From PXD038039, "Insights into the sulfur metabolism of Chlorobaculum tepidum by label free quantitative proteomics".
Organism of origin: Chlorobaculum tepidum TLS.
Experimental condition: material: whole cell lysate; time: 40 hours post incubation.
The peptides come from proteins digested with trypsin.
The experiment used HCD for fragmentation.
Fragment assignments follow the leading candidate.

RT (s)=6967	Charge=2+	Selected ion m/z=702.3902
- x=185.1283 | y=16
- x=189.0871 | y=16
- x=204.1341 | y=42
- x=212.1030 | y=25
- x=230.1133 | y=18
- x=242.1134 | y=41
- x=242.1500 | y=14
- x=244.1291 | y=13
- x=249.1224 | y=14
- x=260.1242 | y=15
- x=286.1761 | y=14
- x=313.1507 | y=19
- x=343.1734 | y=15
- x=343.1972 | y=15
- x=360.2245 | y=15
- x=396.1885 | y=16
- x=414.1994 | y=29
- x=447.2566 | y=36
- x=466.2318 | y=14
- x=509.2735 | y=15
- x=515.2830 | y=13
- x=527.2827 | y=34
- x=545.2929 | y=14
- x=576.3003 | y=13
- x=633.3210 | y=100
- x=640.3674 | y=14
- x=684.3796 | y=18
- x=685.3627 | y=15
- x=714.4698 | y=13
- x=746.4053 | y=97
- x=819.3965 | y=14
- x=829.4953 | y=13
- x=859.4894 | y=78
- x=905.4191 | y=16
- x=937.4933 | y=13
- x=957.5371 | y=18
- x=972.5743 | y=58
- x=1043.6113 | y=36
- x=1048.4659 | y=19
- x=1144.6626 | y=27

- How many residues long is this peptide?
  It has 15 residues.

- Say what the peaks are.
  - y2 +GK, 204.1341
- y4 +GV, 360.2245
- y5 +S, 447.2566
- y6 +E, 576.3003
- y7 +G, 633.3210
- y8 +L, 746.4053
- y9 +I, 859.4894
- y10 +L, 972.5743
- y11 +A, 1043.6113
- y12 +T, 1144.6626
- b2 +TS, 189.0871
- b3 +A, 260.1242
- b6 +TAL, 545.2929
- y3-17, 286.1761
- y4-17, 343.1972
- b3-18, 242.1134
- b5-18, 414.1994
- b6-18, 527.2827
- b7-18, 640.3674
- int(AL), 185.1283
- int(ATA), 244.1291

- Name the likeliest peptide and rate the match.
  TSATALILGESGVGK - confident, 99%

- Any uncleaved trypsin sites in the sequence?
  None were missed.

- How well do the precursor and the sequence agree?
  The m/z should be 702.3907 in theory, so the error is -0.6 ppm.

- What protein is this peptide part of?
  Nitrogen fixation specific regulatory protein nifA (nifA, Q8KC95), residues 248 to 262.

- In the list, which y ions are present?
  y2, y4, y5, y6, y7, y8, y9, y10, y11 and y12.